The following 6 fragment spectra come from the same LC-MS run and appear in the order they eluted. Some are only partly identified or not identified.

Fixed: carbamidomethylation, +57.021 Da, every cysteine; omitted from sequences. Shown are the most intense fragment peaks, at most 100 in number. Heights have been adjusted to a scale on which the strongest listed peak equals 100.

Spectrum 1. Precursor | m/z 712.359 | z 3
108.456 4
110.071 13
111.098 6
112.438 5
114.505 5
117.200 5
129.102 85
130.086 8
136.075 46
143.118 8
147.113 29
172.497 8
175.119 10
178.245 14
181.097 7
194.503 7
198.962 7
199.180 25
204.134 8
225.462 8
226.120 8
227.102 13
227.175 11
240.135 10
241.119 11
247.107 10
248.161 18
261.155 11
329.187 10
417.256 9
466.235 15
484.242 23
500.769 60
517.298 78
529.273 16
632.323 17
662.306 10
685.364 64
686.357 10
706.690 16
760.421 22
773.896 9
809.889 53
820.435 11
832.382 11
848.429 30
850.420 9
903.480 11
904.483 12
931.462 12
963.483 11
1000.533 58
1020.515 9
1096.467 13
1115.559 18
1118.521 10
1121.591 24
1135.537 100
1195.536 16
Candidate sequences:
- GTRVDGVYTADPE[Methyl]KDPTATK (prob. 90%)
Matched peaks: 147.11 is y1, 248.16 is y2, 517.30 is y5, 632.32 is y6, 760.42 is y7, 903.48 is y8, 1000.53 is y9, 500.77 is y9^2, 1115.56 is y10, 529.27 is b5, 685.36 is b7, 848.43 is b8, 1020.52 is b10, 1135.54 is b11, 809.89 is b15^2, 129.10 is y1-H2O, 130.09 is y1-NH3, 931.46 is b9-H2O, 466.24 is b9-H2O^2, 1118.52 is b11-NH3, 820.44 is a8, 706.69 is precursor-NH3^3, 241.12 is PE[Methyl] internal, 484.24 is DPE[Methyl]K internal, 136.08 is imm Y, 904.48 is y8 isotope

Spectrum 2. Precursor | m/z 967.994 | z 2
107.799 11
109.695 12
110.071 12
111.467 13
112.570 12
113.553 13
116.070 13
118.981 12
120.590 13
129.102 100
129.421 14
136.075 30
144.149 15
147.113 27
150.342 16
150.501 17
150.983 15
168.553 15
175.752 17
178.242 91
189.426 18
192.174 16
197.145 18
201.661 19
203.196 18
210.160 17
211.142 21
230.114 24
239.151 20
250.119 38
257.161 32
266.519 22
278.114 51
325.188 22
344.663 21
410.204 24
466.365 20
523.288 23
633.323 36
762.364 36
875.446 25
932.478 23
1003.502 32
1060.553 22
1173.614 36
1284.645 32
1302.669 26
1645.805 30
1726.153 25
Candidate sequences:
- KVNYEQGIQLENE[Methyl]TQK (prob. 35%)
Matched peaks: 147.11 is y1, 633.32 is y5, 875.45 is y7, 1003.50 is y8, 762.36 is b6, 932.48 is b8, 1060.55 is b9, 1173.61 is b10, 1302.67 is b11, 129.10 is y1-H2O, 257.16 is y2-H2O, 210.16 is b2-H2O, 211.14 is b2-NH3, 325.19 is b3-NH3, 1284.65 is b11-H2O, 136.08 is imm Y

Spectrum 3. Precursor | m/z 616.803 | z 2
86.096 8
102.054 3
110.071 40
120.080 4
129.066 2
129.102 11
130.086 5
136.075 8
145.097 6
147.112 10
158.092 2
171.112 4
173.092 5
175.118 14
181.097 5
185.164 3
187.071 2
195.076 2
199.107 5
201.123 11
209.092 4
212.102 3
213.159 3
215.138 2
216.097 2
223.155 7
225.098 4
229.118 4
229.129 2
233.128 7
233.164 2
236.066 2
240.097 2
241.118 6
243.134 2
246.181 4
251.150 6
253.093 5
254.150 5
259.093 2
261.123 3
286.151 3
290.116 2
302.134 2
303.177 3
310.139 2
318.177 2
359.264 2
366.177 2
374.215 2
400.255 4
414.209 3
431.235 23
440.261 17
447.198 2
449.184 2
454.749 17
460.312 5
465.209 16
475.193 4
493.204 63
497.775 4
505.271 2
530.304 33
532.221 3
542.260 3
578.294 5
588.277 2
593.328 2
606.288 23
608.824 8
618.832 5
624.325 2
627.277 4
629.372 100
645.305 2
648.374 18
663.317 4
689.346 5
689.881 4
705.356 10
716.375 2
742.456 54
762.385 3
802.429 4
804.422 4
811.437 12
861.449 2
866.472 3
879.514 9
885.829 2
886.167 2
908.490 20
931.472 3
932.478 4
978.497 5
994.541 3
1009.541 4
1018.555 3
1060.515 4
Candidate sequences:
- TAEEIEELE[Methyl]R (prob. 25%)
- TAEEIEE[Methyl]LER (prob. 5%)
- TAEEIE[Methyl]ELER (prob. 5%)
Too few site-determining ions to place the modification firmly.
Matched peaks (top candidate): 175.12 is y1, 318.18 is y2, 689.35 is y5, 802.43 is y6, 931.47 is y7, 1060.52 is y8, 173.09 is b2, 302.13 is b3, 158.09 is y1-NH3, 145.10 is a2, 86.10 is imm L/I, 102.05 is imm E

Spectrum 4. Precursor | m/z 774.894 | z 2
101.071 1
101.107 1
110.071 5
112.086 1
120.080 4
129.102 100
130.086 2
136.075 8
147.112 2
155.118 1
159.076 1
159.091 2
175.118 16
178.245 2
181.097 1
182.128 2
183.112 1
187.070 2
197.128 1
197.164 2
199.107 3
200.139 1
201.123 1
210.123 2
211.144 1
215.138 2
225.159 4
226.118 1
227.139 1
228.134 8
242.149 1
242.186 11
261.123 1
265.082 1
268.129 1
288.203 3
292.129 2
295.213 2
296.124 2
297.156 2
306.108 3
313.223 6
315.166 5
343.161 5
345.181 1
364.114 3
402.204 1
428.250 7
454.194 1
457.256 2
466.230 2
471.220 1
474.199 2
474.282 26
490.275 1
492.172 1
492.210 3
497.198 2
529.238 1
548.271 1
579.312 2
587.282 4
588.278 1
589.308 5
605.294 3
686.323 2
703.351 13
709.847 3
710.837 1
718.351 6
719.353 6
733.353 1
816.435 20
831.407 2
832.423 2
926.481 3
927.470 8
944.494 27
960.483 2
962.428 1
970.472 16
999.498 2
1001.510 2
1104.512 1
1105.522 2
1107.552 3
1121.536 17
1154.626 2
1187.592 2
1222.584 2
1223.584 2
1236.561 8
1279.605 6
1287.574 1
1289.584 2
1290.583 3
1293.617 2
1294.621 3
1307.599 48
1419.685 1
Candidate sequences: not identified

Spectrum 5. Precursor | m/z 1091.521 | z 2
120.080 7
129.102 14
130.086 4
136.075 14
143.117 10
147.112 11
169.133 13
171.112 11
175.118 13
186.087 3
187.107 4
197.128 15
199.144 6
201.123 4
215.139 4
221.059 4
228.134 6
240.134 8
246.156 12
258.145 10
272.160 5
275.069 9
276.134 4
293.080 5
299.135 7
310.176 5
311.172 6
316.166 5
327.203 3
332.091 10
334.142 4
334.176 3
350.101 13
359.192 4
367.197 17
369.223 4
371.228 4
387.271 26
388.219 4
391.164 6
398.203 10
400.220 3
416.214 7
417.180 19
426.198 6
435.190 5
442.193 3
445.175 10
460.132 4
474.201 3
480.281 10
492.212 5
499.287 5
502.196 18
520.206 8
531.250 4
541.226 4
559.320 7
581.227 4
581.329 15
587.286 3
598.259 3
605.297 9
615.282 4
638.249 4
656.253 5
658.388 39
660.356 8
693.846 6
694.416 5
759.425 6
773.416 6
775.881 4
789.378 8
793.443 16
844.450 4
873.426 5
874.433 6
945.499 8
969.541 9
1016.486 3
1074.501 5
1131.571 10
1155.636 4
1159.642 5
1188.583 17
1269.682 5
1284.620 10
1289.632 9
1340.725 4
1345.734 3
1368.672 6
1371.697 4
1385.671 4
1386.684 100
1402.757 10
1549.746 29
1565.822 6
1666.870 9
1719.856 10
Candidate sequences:
- EM[Dioxidation]GIGIYPTGGETADVGDLVR (prob. 90%)
Matched peaks: 175.12 is y1, 387.27 is y3, 559.32 is y5, 658.39 is y6, 773.42 is y7, 844.45 is y8, 945.50 is y9, 1131.57 is y11, 1188.58 is y12, 1289.63 is y13, 1386.68 is y14, 693.85 is y14^2, 1549.75 is y15, 1719.86 is y17, 293.08 is b2, 350.10 is b3, 520.21 is b5, 1368.67 is y14-H2O, 275.07 is b2-H2O, 332.09 is b3-H2O, 445.18 is b4-H2O, 502.20 is b5-H2O, 615.28 is b6-H2O, 492.21 is a5, 143.12 is GI-CO internal, 171.11 is GI internal, 221.06 is M[Dioxidation]G internal, 228.13 is GIG internal, 334.14 is M[Dioxidation]GI internal, 334.18 is GIY internal, 391.16 is M[Dioxidation]GIG internal, 442.19 is PTGGE internal, 136.08 is imm Y

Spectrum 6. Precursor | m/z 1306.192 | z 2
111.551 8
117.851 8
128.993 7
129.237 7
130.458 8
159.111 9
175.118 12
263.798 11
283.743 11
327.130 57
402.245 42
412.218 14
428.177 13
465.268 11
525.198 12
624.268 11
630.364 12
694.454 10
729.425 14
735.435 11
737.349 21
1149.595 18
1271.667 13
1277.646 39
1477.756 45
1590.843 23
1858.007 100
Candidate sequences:
- VNTPNDLPGLLSLGAQYEVLDNLR (prob. 90%)
Matched peaks: 175.12 is y1, 402.25 is y3, 630.36 is y5, 729.43 is y6, 1149.60 is y9, 1277.65 is y11, 1477.76 is y13, 1858.01 is y17, 412.22 is b4, 1590.84 is b16, 624.27 is b6-NH3, 737.35 is b7-NH3, 327.13 is PND internal, 428.18 is TPND internal

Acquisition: organism=Prevotella intermedia ATCC 25611 = DSM 20706. The study characterises C-terminal glycosylation and signal cleavage of type IX secretion system cargo proteins in Prevotella intermedia, which carry short or long C-terminal signal domains. Membrane and outer membrane vesicle fractions were partially deglycosylated, separated by SDS-PAGE into gel segments and analysed by LC-MS/MS; culture fluid proteins below 10 kDa were analysed to locate cleavage sites. Anaerobic culture 24 h; membrane, vesicle and culture fluid fractions; partial TFMS deglycosylation; SDS-PAGE into 12 gel segments, in-gel trypsin digestion; nanoLC-MS/MS on Orbitrap Fusion Lumos with FAIMS (-25/-45 V), HCD and targeted CID. Sample details: strain: ATCC 25611; medium: brain-heart infusion and tryptic soy broth with hemin, vitamin K and cysteine; time: 24 h growth. Proteins were subjected to digestion with trypsin. The data come from Orbitrap Fusion Lumos.